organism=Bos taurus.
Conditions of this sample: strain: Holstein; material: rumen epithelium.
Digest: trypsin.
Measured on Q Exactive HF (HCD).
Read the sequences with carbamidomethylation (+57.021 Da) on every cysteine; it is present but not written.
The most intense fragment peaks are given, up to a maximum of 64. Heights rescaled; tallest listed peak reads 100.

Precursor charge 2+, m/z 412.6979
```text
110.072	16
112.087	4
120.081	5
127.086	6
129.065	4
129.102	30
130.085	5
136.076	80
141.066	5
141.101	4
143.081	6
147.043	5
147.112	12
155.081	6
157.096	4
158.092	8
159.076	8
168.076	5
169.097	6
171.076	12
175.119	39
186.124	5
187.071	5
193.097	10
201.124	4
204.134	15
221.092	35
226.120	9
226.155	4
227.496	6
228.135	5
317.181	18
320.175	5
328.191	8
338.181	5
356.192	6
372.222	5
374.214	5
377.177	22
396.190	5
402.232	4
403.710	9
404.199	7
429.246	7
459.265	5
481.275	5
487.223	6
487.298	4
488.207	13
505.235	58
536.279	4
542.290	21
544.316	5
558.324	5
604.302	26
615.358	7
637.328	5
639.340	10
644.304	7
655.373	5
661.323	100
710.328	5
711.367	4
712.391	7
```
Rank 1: YGVQSDR, very high
Chemical formula: C34H53N11O13
Calculated mass: 823.3824 Da
Error: -1.4 ppm
Intensity explained: 58%
Cleavages seen: 5 of 6
Source protein: Src substrate cortactin (CTTN, Q1RMR3)
Residues: 162-168
Observed mass: 823.381 Da
Order not shown by the fragments: S5-D6
Labelled peaks:
- y(1), 175.119
- y(3), 377.177
- y(4), 505.235
- y(5), 604.302
- y(6), 661.323
- b(2), 221.092
- y(1)-NH3, 158.092
- y(4)-H2O, 487.223
- y(4)-NH3, 488.207
- y(6)-NH3, 644.304
- a(2), 193.097
- int(GV-CO), 129.102
- int(GV), 157.096
- int(VQ), 228.135
- imm(R-NH3), 112.087
- imm(Y), 136.076